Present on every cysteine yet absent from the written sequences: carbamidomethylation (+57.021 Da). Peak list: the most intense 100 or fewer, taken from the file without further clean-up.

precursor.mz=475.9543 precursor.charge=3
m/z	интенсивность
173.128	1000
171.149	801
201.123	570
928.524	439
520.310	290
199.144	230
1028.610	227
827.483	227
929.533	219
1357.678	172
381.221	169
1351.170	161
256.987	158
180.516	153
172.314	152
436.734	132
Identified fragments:
520.310 → y4
827.483 → y7
928.524 → y8
199.144 → b2
171.149 → a2
173.128 → internal VT-CO
201.123 → internal VT
929.533 → y8 iso1
Proposed peptide: VVTVVTGLHPYIK
Reliability: 0.90
Not ruled out: none
Modifications: none; Elemental formula: C68H112N16O17; Precursor error: +1.4 ppm; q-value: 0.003; Precursor neutral mass: 1424.841 Da; Order taken from the database: T3-V5, G7-H9, P10-K13

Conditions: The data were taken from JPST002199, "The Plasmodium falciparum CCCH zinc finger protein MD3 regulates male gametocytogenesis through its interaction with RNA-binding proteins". Conditions of this sample: organism: Plasmodium falciparum. The protein sample was treated with trypsin for digestion. Note that fragmentation was by HCD.